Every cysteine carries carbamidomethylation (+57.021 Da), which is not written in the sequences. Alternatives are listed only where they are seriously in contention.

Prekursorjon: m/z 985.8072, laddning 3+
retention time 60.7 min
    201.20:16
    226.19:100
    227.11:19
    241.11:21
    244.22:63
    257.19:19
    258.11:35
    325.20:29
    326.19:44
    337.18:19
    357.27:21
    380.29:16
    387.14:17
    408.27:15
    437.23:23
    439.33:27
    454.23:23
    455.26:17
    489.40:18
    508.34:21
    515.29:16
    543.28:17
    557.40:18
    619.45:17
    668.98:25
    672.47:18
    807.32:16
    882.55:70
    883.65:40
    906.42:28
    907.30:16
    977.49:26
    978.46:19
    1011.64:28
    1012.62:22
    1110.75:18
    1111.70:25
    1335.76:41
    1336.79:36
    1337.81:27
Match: NPQGYSCVAEGAQEEPQVEPLDLSLPK
Chance of being right: 90%
Runners-up: none in contention
Modifications: only the fixed ones
Chemical formula: C127H199N33O46S
Calculated mass: 2954.3968 Da
Explained intensity: 58%
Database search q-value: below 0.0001
Organism: Mus musculus
Observed mass: 2954.400 Da
Order not fixed by the main ion series: N1-C7, E10-E15, P16-Q17, P20-L21, L23-S24, P26-K27
Fragment ions:
| m/z | ion |
|---|---|
| 226.19 | y2-H2O |
| 244.22 | y2 |
| 357.27 | y3 |
| 380.29 | b4-NH3 |
| 489.40 | b9^2 |
| 543.28 | b5-NH3 |
| 557.40 | y5 |
| 672.47 | y6 |
| 807.32 | b7 |
| 882.55 | y8 |
| 883.65 | y8 M+1 |
| 906.42 | b8 |
| 907.30 | b8 M+1 |
| 977.49 | b9 |
| 978.46 | b9 M+1 |
| 1011.64 | y9 |
| 1012.62 | y9 M+1 |
| 1110.75 | y10 |
| 1335.76 | y12 |
| 1336.79 | y12 M+1 |

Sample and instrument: Species: Mus musculus. Protein cleavage by trypsin. Fragment masses are of low resolution, good to about 0.5 m/z.